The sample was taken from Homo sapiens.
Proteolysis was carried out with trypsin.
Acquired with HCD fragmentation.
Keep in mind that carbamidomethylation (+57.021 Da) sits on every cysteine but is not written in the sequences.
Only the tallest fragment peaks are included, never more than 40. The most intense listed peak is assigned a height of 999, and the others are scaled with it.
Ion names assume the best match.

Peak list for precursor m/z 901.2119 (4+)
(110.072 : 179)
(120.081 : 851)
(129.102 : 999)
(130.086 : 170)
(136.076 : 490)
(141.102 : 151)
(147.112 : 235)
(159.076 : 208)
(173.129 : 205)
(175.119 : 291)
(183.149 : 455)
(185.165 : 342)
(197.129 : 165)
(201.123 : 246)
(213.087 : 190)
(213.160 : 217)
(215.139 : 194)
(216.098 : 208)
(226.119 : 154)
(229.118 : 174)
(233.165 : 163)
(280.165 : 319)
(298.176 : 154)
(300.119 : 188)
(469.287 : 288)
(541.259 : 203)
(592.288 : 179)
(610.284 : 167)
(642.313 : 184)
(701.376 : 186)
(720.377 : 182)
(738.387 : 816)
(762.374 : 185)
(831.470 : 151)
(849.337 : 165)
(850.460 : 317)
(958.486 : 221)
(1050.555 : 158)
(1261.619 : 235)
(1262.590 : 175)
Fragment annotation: 147.11 = y1 +K; 469.29 = y4 +HGK; 738.39 = y7 +PGD; 201.12 = b2 +VT; 762.37 = b7; 129.10 = y1-H2O; 130.09 = y1-NH3; 720.38 = y7-H2O; 958.49 = b9-H2O; 173.13 = a2; 216.10 = int(SAG); 280.17 = int(PIS-H2O); 298.18 = int(PIS); 300.12 = int(SPD); 541.26 = int(PISAGD); 110.07 = H immonium; 136.08 = Y immonium
Call: VTTAM[Oxidation]ELITPISAGDLLSPDSVLSCLYPGDHGKK (confidence 0.60)
Measured neutral mass: 3600.818 Da